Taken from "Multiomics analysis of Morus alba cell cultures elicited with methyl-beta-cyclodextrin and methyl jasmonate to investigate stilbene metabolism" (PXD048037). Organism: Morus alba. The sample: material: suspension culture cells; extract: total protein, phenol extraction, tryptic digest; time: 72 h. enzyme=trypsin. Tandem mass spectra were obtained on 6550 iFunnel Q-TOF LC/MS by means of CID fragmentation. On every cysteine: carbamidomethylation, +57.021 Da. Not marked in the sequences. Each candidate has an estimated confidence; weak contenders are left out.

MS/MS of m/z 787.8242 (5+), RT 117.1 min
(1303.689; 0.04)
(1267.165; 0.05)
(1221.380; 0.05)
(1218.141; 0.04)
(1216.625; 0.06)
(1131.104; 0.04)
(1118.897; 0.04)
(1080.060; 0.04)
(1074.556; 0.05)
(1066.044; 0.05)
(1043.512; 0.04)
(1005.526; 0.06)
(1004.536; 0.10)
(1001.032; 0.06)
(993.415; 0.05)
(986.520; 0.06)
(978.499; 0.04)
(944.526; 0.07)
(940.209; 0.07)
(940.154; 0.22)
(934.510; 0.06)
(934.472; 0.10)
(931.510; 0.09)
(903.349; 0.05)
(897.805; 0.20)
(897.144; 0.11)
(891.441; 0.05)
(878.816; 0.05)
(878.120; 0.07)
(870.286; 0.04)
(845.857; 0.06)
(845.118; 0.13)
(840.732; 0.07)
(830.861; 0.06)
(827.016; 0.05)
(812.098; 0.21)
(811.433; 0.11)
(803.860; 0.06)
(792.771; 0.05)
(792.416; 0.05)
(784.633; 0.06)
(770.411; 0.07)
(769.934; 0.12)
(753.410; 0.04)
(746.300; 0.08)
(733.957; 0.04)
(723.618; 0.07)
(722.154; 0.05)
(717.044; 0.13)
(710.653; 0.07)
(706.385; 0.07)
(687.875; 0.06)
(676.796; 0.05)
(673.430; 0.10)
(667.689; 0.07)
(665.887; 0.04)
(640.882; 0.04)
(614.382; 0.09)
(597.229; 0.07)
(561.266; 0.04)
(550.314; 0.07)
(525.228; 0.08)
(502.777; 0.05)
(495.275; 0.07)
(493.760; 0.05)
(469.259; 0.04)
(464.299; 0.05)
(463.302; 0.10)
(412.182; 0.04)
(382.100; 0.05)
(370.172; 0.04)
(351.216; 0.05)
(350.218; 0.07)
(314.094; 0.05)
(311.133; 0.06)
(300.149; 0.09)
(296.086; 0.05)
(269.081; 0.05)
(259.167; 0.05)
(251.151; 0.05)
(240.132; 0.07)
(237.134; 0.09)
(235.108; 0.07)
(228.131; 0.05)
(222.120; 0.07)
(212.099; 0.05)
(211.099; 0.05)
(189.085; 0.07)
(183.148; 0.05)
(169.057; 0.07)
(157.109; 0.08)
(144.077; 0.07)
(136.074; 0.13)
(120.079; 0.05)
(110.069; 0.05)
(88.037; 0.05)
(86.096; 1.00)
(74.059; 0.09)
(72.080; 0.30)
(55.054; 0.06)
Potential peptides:
  VHILPIDDTIEGVTGNLFDAYLKPYFLEAYRPVR: very likely, 90%
Mods: none
Molecular formula: C185H280N44O51
Error: +4.5 ppm
Share of listed intensity explained: 48%
Backbone bonds with an ion: 15 of 33
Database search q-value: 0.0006
Precursor neutral mass: 3934.085 Da
Residues the ladder does not order: V1-H2, P5-I6, D7-T9, D19-L22, K23-R34
Peak identities: 769.934 is y_12++; 1001.032 is y_16++; 667.689 is y_16+++; 1074.556 is y_17++; 1131.104 is y_18++; 792.416 is y_19+++; 1216.625 is y_20++; 811.433 is y_20+++; 1267.165 is y_21++; 845.118 is y_21+++; 878.120 is y_22+++; 897.144 is y_23+++; 940.154 is y_24+++; 237.134 is b_2; 350.218 is b_3; 463.302 is b_4; 673.430 is b_6; 1004.536 is b_9; 502.777 is b_9++; 1303.689 is b_12; 157.109 is y_1-H2O; 934.510 is y_15-H2O++; 1066.044 is y_17-NH3++; 986.520 is b_9-H2O; 493.760 is b_9-H2O++; 550.314 is b_10-H2O++; 235.108 is int. AY; 251.151 is int. HI; 72.080 is imm(V); 74.059 is imm(T); 86.096 is imm(L/I); 110.069 is imm(H); 120.079 is imm(F); 136.074 is imm(Y)